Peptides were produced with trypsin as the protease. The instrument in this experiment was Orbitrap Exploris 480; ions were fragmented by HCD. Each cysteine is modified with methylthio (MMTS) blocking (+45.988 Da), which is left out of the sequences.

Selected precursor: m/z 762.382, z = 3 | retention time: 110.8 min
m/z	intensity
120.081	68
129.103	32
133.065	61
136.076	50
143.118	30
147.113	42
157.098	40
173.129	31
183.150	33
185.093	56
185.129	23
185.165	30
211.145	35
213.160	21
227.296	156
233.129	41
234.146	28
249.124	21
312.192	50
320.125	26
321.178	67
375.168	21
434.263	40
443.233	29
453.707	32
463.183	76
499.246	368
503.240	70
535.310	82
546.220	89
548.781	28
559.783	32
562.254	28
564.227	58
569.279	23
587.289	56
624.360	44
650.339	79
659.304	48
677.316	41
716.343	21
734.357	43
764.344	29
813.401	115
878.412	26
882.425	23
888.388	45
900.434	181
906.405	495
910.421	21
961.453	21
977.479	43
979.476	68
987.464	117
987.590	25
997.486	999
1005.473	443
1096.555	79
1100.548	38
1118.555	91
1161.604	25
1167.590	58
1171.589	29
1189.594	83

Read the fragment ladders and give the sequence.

The precursor sits at m/z 762.382 with charge 3+, so the neutral mass is 2284.124 Da.

Series: y; read from: C-terminus; start: water plus a proton (19.018):
y1 147.113: +128.095 = K
y2 234.146: +87.033 = S
y3 321.178: +87.032 = S
y4 434.263: +113.085 = L/I
y5 535.310: +101.047 = T
y6 650.339: +115.029 = D
y7 813.401: +163.062 = Y
y8 900.434: +87.033 = S
y9 997.486: +97.052 = P
y10 1096.555: +99.069 = V
y11 1167.590: +71.035 = A
From the last y ion up to MH+: 1117.54 = an unassigned stretch

Take a proton (1.007) as the start and read the b series from the N-terminus:
b2 211.145: +210.138 = a gap that fits L/I + P (order open)
b3 312.192: +101.047 = T
b4 443.233: +131.041 = M
b6 587.289: +144.056 = a gap that fits G + S (order open)
b7 734.357: +147.068 = F
b9 906.405: +172.048 = a gap that fits D + G (order open)
b10 1005.473: +99.068 = V
b11 1118.555: +113.082 = L/I
b12 1189.594: +71.039 = A

So far the sequence reads (210.138 Da)TM(144.056 Da)F(172.048 Da)VLAVPSYDTLSSK, with masses in place of the unread parts. Each L may be isoleucine.

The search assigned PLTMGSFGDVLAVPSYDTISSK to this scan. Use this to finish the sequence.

210.138: PL, 210.137 by calculation
144.056: GS, 144.053 by calculation
172.048: GD, 172.048 by calculation
Whole peptide: calculated 2284.130 Da, measured 2284.124.

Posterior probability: 99%
Annotation: 997.486 -> y9+, 906.405 -> b9+, 1005.473 -> b10+, 499.246 -> y9++, 900.434 -> y8+, 813.401 -> y7+, 1118.555 -> b11+, 1189.594 -> b12+, 535.310 -> y5+, 650.339 -> y6+, 1096.555 -> y10+, 463.183 -> PSYD internal, 120.081 -> Imm-F, 979.476 -> y9-H2O+, 321.178 -> y3+, 1167.590 -> y11+, 564.227 -> PSYDT internal, 185.093 -> PS internal, 587.289 -> b6+, 312.192 -> b3+, 136.076 -> Imm-Y, 888.388 -> b9-H2O+, 977.479 -> a10+, 734.357 -> b7+, 147.113 -> y1+, 677.316 -> PSYDTI internal, 434.263 -> y4+, 157.098 -> PS-CO internal, 1100.548 -> b11-H2O+, 211.145 -> b2+, 183.150 -> a2+, 129.103 -> y1-H2O+, 185.165 -> VL-CO internal, 1171.589 -> b12-H2O+, 443.233 -> b4+, 234.146 -> y2+, 548.781 -> y10++, 878.412 -> a9+, 320.125 -> FGD internal, 1161.604 -> a12+, 569.279 -> b6-H2O+, 882.425 -> y8-H2O+, 185.129 -> LA internal, 213.160 -> VL internal, 716.343 -> b7-H2O+